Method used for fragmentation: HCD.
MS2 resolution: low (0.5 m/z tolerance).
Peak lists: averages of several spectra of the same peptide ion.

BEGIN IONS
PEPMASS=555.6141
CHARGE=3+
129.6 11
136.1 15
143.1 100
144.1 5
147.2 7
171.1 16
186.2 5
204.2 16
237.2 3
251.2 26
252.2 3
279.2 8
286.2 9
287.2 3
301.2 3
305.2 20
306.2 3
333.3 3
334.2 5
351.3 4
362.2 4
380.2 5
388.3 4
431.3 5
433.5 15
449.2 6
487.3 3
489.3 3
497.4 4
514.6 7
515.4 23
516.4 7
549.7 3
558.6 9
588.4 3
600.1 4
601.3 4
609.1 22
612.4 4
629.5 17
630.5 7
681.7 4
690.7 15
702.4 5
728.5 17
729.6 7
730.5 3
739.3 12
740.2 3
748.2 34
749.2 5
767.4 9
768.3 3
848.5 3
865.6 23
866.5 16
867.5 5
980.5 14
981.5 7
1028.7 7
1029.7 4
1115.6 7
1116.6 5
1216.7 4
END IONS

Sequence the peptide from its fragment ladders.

At charge 3+, a precursor m/z of 555.6141 gives a neutral mass of 1663.820 Da.

Start at 19.018 (water plus a proton) and follow the y series from the C-terminus:
y1 147.2: +128.2 = K/Q
y2 204.2: +57.0 = G
y3 305.2: +101.0 = T
y5 515.4: +210.2 = a gap, perhaps L/I + P
y6 629.5: +114.1 = N
y7 728.5: +99.0 = V
y8 865.6: +137.1 = H
y9 1028.7: +163.1 = Y
y10 1115.6: +86.9 = S
y11 1216.7: +101.1 = T
Spacing between the final y ion and MH+: 448.1 = a gap of unknown composition

b series (read from the N-terminus; start 1.007, a proton):
b2 171.1: +170.1 = a gap, perhaps A + V, or G + L/I
b3 286.2: +115.1 = D
b4 449.2: +163.0 = Y

These singly charged ions give only part of the sequence: <gap 170.1>DYTSYHVN<gap 210.2>TG(K/Q).

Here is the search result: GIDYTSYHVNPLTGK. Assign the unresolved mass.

GI weighs 170.106, for the gap of 170.1.
PL weighs 210.137, for the gap of 210.2.
The peptide's calculated mass is 1663.821 Da.

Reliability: high, 99%
Fragment assignments: {"y1": 147.2, "y2": 204.2, "y3": 305.2, "y5": 515.4, "y6": 629.5, "y7": 728.5, "y8": 865.6, "y8 2+": 433.5, "y9": 1028.7, "y10": 1115.6, "y10 2+": 558.6, "y11": 1216.7, "y11 2+": 609.1, "y12 2+": 690.7, "y13 2+": 748.2, "b2": 171.1, "b3": 286.2, "b4": 449.2, "y2-H2O": 186.2, "y5-H2O": 497.4, "y6-NH3": 612.4, "y8-NH3": 848.5, "b4-H2O": 431.3, "a2": 143.1, "imm Y": 136.1, "y5 isotope": 516.4, "y6 isotope": 630.5, "y7 isotope": 729.6, "y8 isotope": 866.5, "y9 isotope": 1029.7, "y10 isotope": 1116.6}